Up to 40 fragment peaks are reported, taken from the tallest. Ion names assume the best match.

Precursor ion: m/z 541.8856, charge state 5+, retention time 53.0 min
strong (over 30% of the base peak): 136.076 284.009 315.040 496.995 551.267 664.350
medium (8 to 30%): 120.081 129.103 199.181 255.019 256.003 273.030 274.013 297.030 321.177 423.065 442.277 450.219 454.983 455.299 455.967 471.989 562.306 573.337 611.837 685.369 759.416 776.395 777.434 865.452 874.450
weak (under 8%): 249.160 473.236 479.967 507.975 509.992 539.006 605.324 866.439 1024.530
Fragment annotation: 321.18 y3 +SSK, 450.22 y4 +E, 551.27 y5 +T, 664.35 y6 +L, 777.43 y7 +L, 455.30 b4, 776.40 b15++, 129.10 y1-H2O, 759.42 y7-H2O, 1024.53 y9-NH3, 874.45 b17-H2O++, 136.08 immonium Y
Assignment: KLNVSSDTVQHGVEGLTYLLTESSK
Match confidence: 90%
Calculated mass: 2704.3919 Da; Precursor error: -0.1 ppm; Cleavages seen: 7 of 24; Species: Homo sapiens

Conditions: The sample analysed here came from Homo sapiens. The protease used was trypsin. Fragmentation was done with HCD.